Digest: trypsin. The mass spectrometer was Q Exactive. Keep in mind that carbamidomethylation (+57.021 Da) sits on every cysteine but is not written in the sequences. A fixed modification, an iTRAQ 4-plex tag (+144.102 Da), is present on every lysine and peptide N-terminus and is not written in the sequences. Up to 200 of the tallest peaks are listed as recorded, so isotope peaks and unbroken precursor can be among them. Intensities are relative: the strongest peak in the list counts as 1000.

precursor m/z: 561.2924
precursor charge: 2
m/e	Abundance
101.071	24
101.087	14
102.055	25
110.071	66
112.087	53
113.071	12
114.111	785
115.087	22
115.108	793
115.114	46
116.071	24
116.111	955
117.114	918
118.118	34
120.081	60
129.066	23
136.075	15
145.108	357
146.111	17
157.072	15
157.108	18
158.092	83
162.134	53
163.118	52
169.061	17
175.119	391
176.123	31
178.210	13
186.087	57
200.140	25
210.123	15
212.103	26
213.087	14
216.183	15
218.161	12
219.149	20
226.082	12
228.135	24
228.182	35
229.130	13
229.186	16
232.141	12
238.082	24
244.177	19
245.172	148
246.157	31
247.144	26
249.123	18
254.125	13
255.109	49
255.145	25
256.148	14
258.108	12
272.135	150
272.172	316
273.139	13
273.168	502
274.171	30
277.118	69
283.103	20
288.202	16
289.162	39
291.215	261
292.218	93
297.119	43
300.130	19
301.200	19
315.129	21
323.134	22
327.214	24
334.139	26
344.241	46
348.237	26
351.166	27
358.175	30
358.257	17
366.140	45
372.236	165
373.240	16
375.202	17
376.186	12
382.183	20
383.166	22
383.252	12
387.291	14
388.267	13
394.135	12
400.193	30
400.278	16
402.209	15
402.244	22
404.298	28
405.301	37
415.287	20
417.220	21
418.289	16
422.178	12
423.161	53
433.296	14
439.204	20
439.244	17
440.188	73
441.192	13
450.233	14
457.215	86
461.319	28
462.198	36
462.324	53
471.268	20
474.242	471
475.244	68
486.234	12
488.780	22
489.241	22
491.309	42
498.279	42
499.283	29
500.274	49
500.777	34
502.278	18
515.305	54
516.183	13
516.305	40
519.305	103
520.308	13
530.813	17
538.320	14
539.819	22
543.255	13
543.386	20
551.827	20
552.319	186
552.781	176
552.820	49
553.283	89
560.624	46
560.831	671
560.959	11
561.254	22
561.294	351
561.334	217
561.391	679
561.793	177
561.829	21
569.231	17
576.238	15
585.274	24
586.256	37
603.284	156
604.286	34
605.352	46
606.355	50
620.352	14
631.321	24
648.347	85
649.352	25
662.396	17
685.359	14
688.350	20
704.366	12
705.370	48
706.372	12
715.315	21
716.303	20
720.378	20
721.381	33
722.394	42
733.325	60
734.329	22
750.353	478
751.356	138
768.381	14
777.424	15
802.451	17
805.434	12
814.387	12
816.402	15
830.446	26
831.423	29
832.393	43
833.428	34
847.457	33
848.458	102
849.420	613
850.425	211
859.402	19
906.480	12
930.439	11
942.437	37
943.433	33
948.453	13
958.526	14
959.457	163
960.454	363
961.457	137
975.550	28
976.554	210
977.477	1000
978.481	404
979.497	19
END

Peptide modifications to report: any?
The answer is no.

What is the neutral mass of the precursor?
In daltons, 1120.570, from (m/z − 1.00728) × 2.

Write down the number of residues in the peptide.
It contains 8 residues.

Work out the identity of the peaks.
{"175.12": "y1", "289.16": "y2", "417.22": "y3", "474.24": "y4", "603.28": "y5", "750.35": "y6", "849.42": "y7", "273.17": "b1", "372.24": "b2", "519.31": "b3", "648.35": "b4", "705.37": "b5", "833.43": "b6", "157.11": "y1-H2O", "158.09": "y1-NH3", "272.14": "y2-NH3", "400.19": "y3-NH3", "457.22": "y4-NH3", "585.27": "y5-H2O", "586.26": "y5-NH3", "733.33": "y6-NH3", "832.39": "y7-NH3", "502.28": "b3-NH3", "631.32": "b4-NH3", "816.40": "b6-NH3", "930.44": "b7-NH3", "245.17": "a1", "344.24": "a2", "491.31": "a3", "620.35": "a4", "805.43": "a6", "552.78": "prec-NH3 2+", "561.29": "prec 2+", "186.09": "internal GQ", "219.15": "internal VF-CO", "247.14": "internal VF", "249.12": "internal FE-CO", "277.12": "internal FE", "297.12": "internal EGQ-H2O", "300.13": "internal GQN", "315.13": "internal EGQ", "334.14": "internal FEG", "358.18": "internal VFE-H2O", "376.19": "internal VFE", "462.20": "internal FEGQ", "101.07": "immonium Q", "102.06": "immonium E", "112.09": "immonium R-NH3", "120.08": "immonium F", "145.11": "tag ion", "114.11": "tag reporter", "115.11": "tag reporter", "115.11": "tag reporter", "116.11": "tag reporter", "117.11": "tag reporter", "118.12": "tag reporter isotope", "146.11": "tag ion isotope", "176.12": "y1 isotope", "273.14": "y2-NH3 isotope", "274.17": "b1 isotope", "373.24": "b2 isotope", "475.24": "y4 isotope", "520.31": "b3 isotope", "553.28": "prec-NH3 2+ isotope", "561.79": "prec 2+ isotope", "604.29": "y5 isotope", "649.35": "b4 isotope", "706.37": "b5 isotope", "734.33": "y6-NH3 isotope", "751.36": "y6 isotope", "850.43": "y7 isotope"}

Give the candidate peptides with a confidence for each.
QVFEGQNR
Estimated probability: 99%

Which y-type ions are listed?
y1, y2, y3, y4, y5, y6 and y7.

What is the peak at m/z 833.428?
The identity of the m/z 833.428 peak is b6: the first 6 residues (QVFEGQ), charge 1+.

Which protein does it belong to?
Protein ERGIC-53 (Lman1, Q9D0F3), residues 341 to 348.

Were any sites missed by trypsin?
Zero.